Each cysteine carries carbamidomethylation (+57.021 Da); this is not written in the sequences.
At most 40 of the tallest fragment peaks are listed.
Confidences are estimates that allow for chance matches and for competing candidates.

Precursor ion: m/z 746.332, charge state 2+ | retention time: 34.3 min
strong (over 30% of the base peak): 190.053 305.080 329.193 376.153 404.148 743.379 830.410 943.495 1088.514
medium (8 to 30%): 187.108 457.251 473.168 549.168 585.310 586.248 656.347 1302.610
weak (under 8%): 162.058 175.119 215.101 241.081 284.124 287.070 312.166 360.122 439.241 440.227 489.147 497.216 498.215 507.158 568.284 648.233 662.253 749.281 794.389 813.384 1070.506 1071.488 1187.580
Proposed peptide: [Carbamyl]-MDVCLSSAQQPGR (prob. 90%)
Modified residues: carbamylation on the N-terminus; Explained intensity: 41%; Source protein: Protein-lysine methyltransferase METTL21C (METTL21C, Q5VZV1); Position in protein: 1-13
Annotated peaks:
175.119 → y1
187.108 → int. DV-CO
215.101 → int. DV
312.166 → y3-NH3
329.193 → y3
439.241 → y4-H2O
440.227 → y4-NH3
457.251 → y4
568.284 → y5-NH3
585.310 → y5
656.347 → y6
743.379 → y7
813.384 → y8-NH3
830.410 → y8
943.495 → y9

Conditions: Sample organism: Homo sapiens. Proteolysis: trypsin. Fragmentation was carried out by HCD.